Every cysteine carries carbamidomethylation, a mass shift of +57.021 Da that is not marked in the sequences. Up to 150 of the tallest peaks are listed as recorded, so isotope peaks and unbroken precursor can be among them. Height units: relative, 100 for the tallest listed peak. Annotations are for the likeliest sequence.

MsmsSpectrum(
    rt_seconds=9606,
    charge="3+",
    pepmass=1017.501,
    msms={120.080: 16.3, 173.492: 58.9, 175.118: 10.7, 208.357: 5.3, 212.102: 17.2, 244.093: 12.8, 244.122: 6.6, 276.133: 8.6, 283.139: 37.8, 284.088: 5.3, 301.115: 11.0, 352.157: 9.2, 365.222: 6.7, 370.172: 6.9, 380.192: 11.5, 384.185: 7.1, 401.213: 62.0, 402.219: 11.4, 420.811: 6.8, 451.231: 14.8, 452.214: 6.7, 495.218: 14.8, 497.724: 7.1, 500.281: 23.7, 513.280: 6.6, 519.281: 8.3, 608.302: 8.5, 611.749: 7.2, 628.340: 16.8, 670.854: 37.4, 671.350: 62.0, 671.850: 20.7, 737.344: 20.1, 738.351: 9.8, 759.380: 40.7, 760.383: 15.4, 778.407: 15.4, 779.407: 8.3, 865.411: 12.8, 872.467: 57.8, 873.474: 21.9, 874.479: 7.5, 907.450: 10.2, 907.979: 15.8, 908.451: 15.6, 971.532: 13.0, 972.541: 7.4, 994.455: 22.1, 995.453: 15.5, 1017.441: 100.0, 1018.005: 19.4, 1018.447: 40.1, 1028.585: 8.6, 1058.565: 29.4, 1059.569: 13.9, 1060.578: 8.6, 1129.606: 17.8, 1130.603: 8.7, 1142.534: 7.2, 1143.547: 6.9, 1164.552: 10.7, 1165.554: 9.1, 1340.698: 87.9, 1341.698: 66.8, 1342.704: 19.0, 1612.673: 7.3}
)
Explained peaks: y1 +R 175.118, y3 +PE 401.213, y4 +V 500.281, y5 +Q 628.340, y6 +M 759.380, y6++ 380.192, y7 +I 872.467, y8 +V 971.532, y9 +S 1058.565, y10 +A 1129.606, y12 +PN 1340.698, y12++ 670.854, b8 778.407, b9 +E 907.450, b11 +QE 1164.552, y3-NH3 384.185, int. PN 212.102, int. QD 244.093, int. FQ 276.133, int. PNA 283.139, int. NAD 301.115, int. PNAS 370.172, int. PPNAD 495.218, int. PPNADL 608.302, Imm-F 120.080, y3 iso1 402.219, y6 iso1 760.383, b8 iso1 779.407, y7 iso1 873.474, y7 iso2 874.479, y8 iso1 972.541, y9 iso1 1059.569, y9 iso2 1060.578, y10 iso1 1130.603, b11 iso1 1165.554, y12 iso1 1341.698, y12 iso2 1342.704
Assignment: VAPPNADLEQEFQDGVPNASVIMQVPER, very high, 99%
PTMs: none
Monoisotopic mass: 3049.4815 Da
Intensity explained: 60%
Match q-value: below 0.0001
Protein match: Mitochondrial fission factor (Mff, Q6PCP5)
Species: Mus musculus

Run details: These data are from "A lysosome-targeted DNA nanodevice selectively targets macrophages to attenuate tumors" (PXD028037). Organism of origin: Mus musculus. Proteins were proteolysed with trypsin. Instrument = Orbitrap Fusion Lumos; fragmentation = HCD.